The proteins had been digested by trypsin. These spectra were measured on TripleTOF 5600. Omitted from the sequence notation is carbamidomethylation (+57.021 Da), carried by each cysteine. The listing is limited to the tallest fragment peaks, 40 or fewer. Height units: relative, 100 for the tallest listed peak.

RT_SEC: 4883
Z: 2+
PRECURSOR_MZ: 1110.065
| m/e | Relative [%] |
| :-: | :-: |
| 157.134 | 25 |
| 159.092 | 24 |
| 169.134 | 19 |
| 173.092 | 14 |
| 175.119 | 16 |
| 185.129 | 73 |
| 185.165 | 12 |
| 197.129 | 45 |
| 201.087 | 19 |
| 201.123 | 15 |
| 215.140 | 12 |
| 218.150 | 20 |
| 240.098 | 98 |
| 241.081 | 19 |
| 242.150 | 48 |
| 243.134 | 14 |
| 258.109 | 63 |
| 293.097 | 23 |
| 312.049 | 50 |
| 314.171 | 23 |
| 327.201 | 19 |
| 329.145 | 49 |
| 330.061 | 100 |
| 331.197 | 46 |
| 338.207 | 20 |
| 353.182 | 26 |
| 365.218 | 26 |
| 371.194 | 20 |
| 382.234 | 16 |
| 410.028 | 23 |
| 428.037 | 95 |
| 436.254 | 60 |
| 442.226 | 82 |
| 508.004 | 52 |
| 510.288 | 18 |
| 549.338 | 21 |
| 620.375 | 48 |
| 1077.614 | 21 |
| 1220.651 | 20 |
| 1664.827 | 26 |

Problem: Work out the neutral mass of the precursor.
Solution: A neutral mass of 2218.115 Da follows from (m/z − 1.00728) × 2.

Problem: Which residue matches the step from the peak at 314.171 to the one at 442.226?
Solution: gap=128.055; residue=glutamine (Q); residue mass=128.059

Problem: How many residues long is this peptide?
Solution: Number of residues: 20.

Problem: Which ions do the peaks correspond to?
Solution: 157.134 a2, 159.092 Imm-W, 185.129 b2, 201.123 y2-NH3, 218.150 y2, 314.171 b3, 329.145 AEQ internal, 353.182 EQI-H2O internal, 365.218 y3, 371.194 EQI internal, 436.254 y4, 442.226 b4, 549.338 y5, 620.375 y6, 1220.651 y12, 1664.827 y15

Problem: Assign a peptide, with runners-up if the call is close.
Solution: LAEQIWEEGSDEVLALAFAK
Certainty: 99%
Runners-up: none in contention